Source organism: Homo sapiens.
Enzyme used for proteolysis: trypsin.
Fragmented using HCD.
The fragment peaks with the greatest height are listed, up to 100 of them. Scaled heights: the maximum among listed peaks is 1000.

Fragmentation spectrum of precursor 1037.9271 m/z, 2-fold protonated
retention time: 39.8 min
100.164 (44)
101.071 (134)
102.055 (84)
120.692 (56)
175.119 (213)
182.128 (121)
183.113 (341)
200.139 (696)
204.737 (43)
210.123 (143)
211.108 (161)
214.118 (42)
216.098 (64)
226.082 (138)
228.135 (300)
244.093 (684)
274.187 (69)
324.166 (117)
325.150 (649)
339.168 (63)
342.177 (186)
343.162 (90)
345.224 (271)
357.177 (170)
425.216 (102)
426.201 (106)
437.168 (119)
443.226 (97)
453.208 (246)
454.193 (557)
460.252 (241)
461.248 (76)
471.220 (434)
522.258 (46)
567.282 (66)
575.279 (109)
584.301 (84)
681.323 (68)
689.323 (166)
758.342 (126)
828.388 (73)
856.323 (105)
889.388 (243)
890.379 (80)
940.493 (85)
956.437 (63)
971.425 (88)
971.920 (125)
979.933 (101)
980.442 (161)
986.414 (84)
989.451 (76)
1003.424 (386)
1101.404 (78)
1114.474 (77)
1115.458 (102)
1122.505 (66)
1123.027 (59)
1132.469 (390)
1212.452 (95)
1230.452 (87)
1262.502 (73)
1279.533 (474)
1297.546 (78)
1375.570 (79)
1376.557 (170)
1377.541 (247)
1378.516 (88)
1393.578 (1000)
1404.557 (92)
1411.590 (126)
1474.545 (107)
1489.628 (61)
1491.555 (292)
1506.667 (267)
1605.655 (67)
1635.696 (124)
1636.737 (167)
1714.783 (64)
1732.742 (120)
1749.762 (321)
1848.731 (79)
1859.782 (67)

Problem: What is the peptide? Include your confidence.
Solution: QVNEINFENMS[+79.9663]NDDAVR [near certain, 99%]

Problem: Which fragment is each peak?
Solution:
1393.578: y12-H3PO4
200.139: a2
244.093: internal NE
325.150: b3-NH3
454.193: b4-NH3
1279.533: y11-H3PO4
471.220: b4
1132.469: y10-H3PO4
1003.424: y9-H3PO4
1749.762: y15-H3PO4
228.135: b2
1491.555: y12
345.224: y3
1506.667: y13-H3PO4
453.208: b4-H2O
889.388: y8-H3PO4
460.252: y4
175.119: y1
342.177: b3
357.177: internal NEI
689.323: y6
211.108: b2-NH3
210.123: b2-H2O
226.082: internal NE-H2O
101.071: a1
758.342: y7-H3PO4
1635.696: y14-H3PO4
324.166: b3-H2O
575.279: y5
1474.545: y12-NH3
856.323: y7
443.226: y4-NH3
343.162: internal VNE
1230.452: y10
584.301: b5
102.055: imm. E
1101.404: y9
828.388: b7-NH3
274.187: y2
681.323: b6-NH3
567.282: b5-NH3
216.098: internal NE-CO
339.168: internal NEI-H2O
214.118: internal VN